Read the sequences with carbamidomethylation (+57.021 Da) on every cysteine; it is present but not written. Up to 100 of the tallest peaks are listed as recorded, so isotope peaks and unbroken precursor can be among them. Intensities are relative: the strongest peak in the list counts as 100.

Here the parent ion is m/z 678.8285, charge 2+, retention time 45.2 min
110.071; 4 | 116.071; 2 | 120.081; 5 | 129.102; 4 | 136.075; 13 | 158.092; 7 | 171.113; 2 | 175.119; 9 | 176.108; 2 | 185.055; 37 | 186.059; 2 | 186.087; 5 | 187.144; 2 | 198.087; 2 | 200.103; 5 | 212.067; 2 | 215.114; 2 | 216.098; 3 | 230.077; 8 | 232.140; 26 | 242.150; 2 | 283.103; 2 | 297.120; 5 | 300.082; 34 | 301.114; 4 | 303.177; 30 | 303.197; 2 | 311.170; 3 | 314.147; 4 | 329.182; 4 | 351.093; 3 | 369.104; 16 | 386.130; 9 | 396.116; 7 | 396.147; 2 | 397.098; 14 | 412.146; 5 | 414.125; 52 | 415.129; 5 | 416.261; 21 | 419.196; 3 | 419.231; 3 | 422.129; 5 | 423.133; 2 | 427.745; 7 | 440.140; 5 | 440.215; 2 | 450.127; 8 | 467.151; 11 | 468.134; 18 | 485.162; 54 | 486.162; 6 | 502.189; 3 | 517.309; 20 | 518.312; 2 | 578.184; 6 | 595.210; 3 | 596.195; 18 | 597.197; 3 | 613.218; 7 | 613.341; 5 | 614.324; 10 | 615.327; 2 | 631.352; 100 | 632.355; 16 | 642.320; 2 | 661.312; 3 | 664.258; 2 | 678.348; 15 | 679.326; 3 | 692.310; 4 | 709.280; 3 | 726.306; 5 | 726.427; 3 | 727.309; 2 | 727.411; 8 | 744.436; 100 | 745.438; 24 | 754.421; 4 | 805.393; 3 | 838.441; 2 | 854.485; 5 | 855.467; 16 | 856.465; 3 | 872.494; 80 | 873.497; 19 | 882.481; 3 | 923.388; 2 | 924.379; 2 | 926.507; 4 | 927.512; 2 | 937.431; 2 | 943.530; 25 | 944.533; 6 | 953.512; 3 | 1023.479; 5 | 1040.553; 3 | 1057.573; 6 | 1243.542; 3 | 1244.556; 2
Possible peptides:
  SN(-17.03)DNAQINTLAGR, probability 0.70
Fragment ions: y1-NH3+ (158.092) | y1+ (175.119) | b2+ (185.055) | b2+ M+1 (186.059) | internal-NA (186.087) | internal-NT-H2O (198.087) | internal-AQ (200.103) | y2-NH3+ (215.114) | internal-NT (216.098) | internal-DN (230.077) | y2+ (232.140) | internal-QI (242.150) | b3+ (300.082) | internal-DNA (301.114) | y3+ (303.177) | internal-INT-H2O (311.170) | internal-NAQ (314.147) | internal-INT (329.182) | a4+ (386.130) | b4-H2O+ (396.116) | b4-NH3+ (397.098) | b4+ (414.125) | b4+ M+1 (415.129) | y4+ (416.261) | y8-H2O++ (427.745) | b5-H2O+ (467.151) | b5-NH3+ (468.134) | b5+ (485.162) | b5+ M+1 (486.162) | y5+ (517.309) | y5+ M+1 (518.312) | b6-H2O+ (595.210) | b6-NH3+ (596.195) | b6-NH3+ M+1 (597.197) | b6+ (613.218) | y6-H2O+ (613.341) | y6-NH3+ (614.324) | y6-NH3+ M+1 (615.327) | y6+ (631.352) | y6+ M+1 (632.355) | b7-NH3+ (709.280) | b7+ (726.306) | y7-H2O+ (726.427) | b7+ M+1 (727.309) | y7-NH3+ (727.411) | y7+ (744.436) | y7+ M+1 (745.438) | y8-H2O+ (854.485) | y8-NH3+ (855.467) | y8-NH3+ M+1 (856.465) | y8+ (872.494) | y8+ M+1 (873.497) | b9-H2O+ (923.388) | y9-NH3+ (926.507) | y9-NH3+ M+1 (927.512) | y9+ (943.530) | y9+ M+1 (944.533) | y10-NH3+ (1040.553) | y10+ (1057.573)

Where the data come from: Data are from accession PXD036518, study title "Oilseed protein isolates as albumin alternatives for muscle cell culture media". Sample details: organism: Brassica napus; material: rapeseed protein isolate; extract: alkaline extraction, acid precipitation, soluble at pH 7.2, ultrafiltration 3 kDa. Protein cleavage by trypsin. Instrument and fragmentation method: Orbitrap Exploris 480, HCD.